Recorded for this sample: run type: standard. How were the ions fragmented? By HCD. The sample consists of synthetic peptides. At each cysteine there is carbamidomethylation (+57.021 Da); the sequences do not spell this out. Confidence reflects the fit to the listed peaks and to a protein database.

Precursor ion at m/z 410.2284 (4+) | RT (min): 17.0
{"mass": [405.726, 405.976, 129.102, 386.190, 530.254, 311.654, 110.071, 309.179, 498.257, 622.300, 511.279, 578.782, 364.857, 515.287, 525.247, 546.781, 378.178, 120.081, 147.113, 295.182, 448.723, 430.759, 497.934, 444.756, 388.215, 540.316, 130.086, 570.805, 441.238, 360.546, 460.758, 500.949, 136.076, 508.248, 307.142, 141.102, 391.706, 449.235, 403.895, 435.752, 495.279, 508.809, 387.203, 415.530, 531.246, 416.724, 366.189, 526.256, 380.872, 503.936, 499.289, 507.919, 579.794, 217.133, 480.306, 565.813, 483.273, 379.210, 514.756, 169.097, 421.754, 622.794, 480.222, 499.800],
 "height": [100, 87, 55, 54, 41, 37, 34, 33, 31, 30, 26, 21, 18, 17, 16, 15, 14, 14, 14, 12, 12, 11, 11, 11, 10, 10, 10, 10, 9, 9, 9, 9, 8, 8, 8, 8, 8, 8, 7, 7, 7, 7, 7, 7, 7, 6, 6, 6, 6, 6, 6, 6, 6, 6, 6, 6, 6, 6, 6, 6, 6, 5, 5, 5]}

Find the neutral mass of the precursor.
Take the m/z, subtract 1.00728, multiply what remains by 4, and you get 1636.884 Da.

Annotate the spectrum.
147.113 = y1 +K, 307.142 = y2 +C, 378.178 = y3 +A, 525.247 = y4 +F, 622.300 = y5 +P, 311.654 = y5^2, 460.758 = y8^2 +GIK, 511.279 = y9^2 +T, 500.949 = y13^3, 309.179 = b5^2, 388.215 = b7^2 +TG, 444.756 = b8^2 +I, 508.809 = b9^2 +K, 497.934 = b13^3, 129.102 = y1-18, 130.086 = y1-17, 570.805 = y10-18^2, 379.210 = b7-18^2, 435.752 = b8-18^2, 499.800 = b9-18^2, 405.726 = prec-18^4, 405.976 = prec-17^4, 110.071 = imm. H, 120.081 = imm. F

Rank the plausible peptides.
HKTIHTGIKPFACK (99%)

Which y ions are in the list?
y1, y2, y3, y4, y5, y8, y9 and y13.

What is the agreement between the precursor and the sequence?
The deviation from the calculated m/z of 410.2291 is -1.6 ppm.

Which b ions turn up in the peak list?
b5, b7, b8, b9 and b13.

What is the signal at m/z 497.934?
At m/z 497.934: b13^3, corresponding to the first 13 residues (HKTIHTGIKPFAC), charge 3+.